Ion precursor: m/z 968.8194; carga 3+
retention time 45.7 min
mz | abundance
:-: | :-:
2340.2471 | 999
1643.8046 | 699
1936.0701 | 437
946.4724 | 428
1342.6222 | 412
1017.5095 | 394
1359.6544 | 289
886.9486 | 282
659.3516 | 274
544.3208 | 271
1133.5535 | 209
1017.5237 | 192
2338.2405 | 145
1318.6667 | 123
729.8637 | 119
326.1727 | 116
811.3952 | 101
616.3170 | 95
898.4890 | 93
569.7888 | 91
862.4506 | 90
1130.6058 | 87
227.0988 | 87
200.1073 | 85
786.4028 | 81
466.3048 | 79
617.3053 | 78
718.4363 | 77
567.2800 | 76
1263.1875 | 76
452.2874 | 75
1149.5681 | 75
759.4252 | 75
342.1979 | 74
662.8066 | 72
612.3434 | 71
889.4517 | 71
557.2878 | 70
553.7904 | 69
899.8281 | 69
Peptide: LPGPQPAAESANPEVQGMIAGMVDGLAQR (90%)
Chemical formula: C123H202N36O41S2
Calculated monoisotopic mass: 2903.4270 Da
Precursor error: +3.2 ppm
Stretches of unproven order: L1-N12, P13-E14, V15-Q16, M22-V23, G25-R29
What each peak is: 1643.80: b17, 946.47: y9, 1342.62: b14-17, 1017.51: y10, 1359.65: b14, 659.35: y6, 544.32: y5, 1133.55: b12, 1318.67: y13, 326.17: int. PEV, 1130.61: y11, 1149.57: y23-17^2, 889.45: y8, 557.29: y11-17^2

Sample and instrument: Taxon: Caulobacter vibrioides NA1000. Sample conditions: strain: NA1000; material: whole cells. Enzyme used for proteolysis: trypsin. Tandem mass spectra were obtained on timsTOF Pro.